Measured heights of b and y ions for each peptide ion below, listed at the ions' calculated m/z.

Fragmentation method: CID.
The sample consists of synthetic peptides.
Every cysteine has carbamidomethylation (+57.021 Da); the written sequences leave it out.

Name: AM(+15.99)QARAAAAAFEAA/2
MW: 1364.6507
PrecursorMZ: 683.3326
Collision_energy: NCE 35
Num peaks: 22
219.080 2 b2
290.135 4 y3
429.716 6 b9^2
437.203 21 y4
465.235 19 b10^2
508.240 14 y5
538.769 19 b11^2
574.277 5 b5
579.277 10 y6
603.290 99 b12^2
638.809 100 b13^2
645.314 4 b6
647.814 5 y13^2
650.314 9 y7
716.351 14 b7
721.352 2 y8
787.388 23 b8
792.389 1 y9
858.425 45 b9
929.462 62 b10
1076.531 15 b11
1205.573 1 b12

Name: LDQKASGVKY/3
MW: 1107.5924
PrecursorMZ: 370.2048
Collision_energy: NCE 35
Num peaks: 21
182.081 5 y1
229.118 28 b2
233.637 2 y4^2
277.153 3 y5^2
278.658 4 b5^2
310.176 3 y2
312.671 2 y6^2
322.174 2 b6^2
350.685 2 b7^2
357.177 1 b3
376.719 1 y7^2
409.245 2 y3
440.748 71 y8^2
464.267 2 b9^2
466.266 7 y4
485.272 1 b4
498.261 100 y9^2
553.298 8 y5
556.309 1 b5
624.335 2 y6
799.431 1 b8

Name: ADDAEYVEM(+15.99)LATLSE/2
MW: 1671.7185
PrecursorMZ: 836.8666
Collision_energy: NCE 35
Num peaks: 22
235.092 4 y2
302.098 3 b3
348.177 7 y3
373.135 4 b4
449.224 20 y4
502.178 20 b5
520.261 11 y5
633.345 13 y6
665.241 33 b6
764.310 100 b7
780.381 22 y7
893.352 18 b8
909.423 99 y8
1008.492 36 y9
1040.388 15 b9
1153.472 26 b10
1171.555 33 y10
1224.509 52 b11
1300.598 5 y11
1325.557 20 b12
1438.641 56 b13
1525.673 4 b14

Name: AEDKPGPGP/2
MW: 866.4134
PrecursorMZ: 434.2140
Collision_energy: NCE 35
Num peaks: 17
173.092 22 y2
201.087 42 b2
270.145 5 y3
276.661 1 y6^2
316.114 7 b3
327.166 2 y4
334.174 5 y7^2
348.172 2 b7^2
398.695 10 y8^2
424.219 38 y5
444.209 3 b4
541.262 3 b5
552.314 10 y6
598.283 6 b6
667.341 100 y7
695.336 2 b7
752.357 2 b8

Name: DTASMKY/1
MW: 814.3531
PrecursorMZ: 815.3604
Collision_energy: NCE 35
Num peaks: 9
288.119 3 b3
310.176 50 y2
375.151 21 b4
441.217 23 y3
506.192 44 b5
528.249 27 y4
599.286 22 y5
634.286 25 b6
700.333 100 y6

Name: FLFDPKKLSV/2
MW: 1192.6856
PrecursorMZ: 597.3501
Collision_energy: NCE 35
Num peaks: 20
205.118 8 y2
261.160 44 b2
318.202 4 y3
336.226 23 y6^2
393.740 3 y7^2
408.228 6 b3
438.753 2 b7^2
446.297 12 y4
467.274 78 y8^2
495.295 11 b8^2
523.255 30 b4
523.816 32 y9^2
538.811 35 b9^2
574.392 8 y5
671.445 100 y6
748.403 2 b6
786.472 22 y7
876.498 11 b7
933.540 48 y8
989.582 22 b8

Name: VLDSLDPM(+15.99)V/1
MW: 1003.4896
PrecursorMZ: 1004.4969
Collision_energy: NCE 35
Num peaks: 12
328.187 1 b3
362.174 100 y3
415.219 2 b4
477.201 24 y4
528.303 4 b5
590.285 3 y5
643.330 33 b6
677.317 5 y6
740.383 3 b7
792.344 7 y7
887.418 21 b8
905.428 2 y8

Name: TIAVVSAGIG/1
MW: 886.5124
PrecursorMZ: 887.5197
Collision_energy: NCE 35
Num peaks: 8
484.313 5 b5
503.282 1 y6
571.345 2 b6
602.351 1 y7
642.382 9 b7
673.388 1 y8
699.404 21 b8
812.488 100 b9